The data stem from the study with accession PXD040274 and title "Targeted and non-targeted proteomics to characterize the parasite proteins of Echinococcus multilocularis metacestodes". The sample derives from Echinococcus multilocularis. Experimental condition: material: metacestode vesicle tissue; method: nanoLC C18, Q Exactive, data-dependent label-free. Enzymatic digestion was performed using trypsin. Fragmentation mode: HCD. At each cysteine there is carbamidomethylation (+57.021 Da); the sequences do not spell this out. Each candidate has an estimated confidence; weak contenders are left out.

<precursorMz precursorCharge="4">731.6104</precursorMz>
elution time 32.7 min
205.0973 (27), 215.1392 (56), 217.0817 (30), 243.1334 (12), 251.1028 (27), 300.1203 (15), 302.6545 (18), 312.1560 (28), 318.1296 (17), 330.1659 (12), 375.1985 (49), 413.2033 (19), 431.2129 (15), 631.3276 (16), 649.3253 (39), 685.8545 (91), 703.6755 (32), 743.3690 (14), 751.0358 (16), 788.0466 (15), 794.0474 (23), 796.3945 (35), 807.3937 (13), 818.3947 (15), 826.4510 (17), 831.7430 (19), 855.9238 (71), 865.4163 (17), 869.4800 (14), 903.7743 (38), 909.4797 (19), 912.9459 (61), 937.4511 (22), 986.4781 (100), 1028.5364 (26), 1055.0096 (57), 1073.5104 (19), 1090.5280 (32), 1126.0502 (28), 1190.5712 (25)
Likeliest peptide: LTDTIEAAHFNPQDGREPLSQLDAER (almost certain)
Mods: none
Formula: C124H195N37O45
Mass error: +0.6 ppm
Backbone bonds with an ion: 17 of 25
Precursor neutral mass: 2922.412 Da
Residues whose order the peaks leave open: G15-E17, P18-L19, S20-D23, A24-R26
Labelled peaks:
986.4781 → y17²⁺
685.8545 → y12²⁺
855.9238 → y15²⁺
912.9459 → y16²⁺
1055.0096 → y18²⁺
215.1392 → b2
375.1985 → y3
649.3253 → y23⁴⁺
903.7743 → y24³⁺
703.6755 → y18³⁺
1090.5280 → y19²⁺
217.0817 → int(TD)
312.1560 → b3-H2O
1126.0502 → y20²⁺
1028.5364 → y9
1190.5712 → y21²⁺
794.0474 → y21³⁺
937.4511 → y25³⁺
831.7430 → y22³⁺
413.2033 → b4-H2O
318.1296 → int(TDT)
751.0358 → y20³⁺
431.2129 → b4
818.3947 → y7
300.1203 → int(TDT-H2O)
743.3690 → y13²⁺
807.3937 → y14²⁺
243.1334 → int(IE)
330.1659 → b3